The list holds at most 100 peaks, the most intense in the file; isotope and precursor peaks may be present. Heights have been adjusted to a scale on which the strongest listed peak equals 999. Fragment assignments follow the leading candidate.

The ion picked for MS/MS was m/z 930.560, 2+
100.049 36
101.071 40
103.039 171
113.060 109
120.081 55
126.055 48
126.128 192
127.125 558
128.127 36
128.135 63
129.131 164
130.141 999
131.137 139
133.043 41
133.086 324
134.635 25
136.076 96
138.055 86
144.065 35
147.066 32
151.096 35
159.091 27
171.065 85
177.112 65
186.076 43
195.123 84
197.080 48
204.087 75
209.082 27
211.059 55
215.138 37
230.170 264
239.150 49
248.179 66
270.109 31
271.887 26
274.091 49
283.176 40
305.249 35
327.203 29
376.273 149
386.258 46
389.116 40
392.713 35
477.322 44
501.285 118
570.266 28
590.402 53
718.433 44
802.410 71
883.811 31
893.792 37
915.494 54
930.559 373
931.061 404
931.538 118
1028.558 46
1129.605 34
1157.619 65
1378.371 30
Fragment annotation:
y1	376.273
y2	477.322
y3	590.402
b2	386.258
b3	501.285
b6	802.410
b7	915.494
b9	1157.619
prec²⁺	930.559
intact tag	230.170
tag reporter	126.128
tag reporter	127.125
tag reporter	128.127
tag reporter	128.135
tag reporter	129.131
tag reporter	130.141
tag reporter	131.137
prec²⁺+i	931.061
Likeliest peptide: [TMT6plex]-GVDEATIIEILTK[TMT6plex] [99%]
Modified residues: a TMT 6/10/11-plex tag on the N-terminus and a TMT 6/10/11-plex tag on K13
Molecular formula: C78[13C]8H148N16[15N]2O26
Bond coverage: 8 of 12
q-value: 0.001
Measured neutral mass: 1859.105 Da
Residues the ladder does not order: G1-V2, E4-T6, I8-E9

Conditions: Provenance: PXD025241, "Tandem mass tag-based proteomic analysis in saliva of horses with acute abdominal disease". Sample species: Equus caballus. Proteolysis was carried out with trypsin. The mass spectrometer used for acquisition was Q Exactive Plus.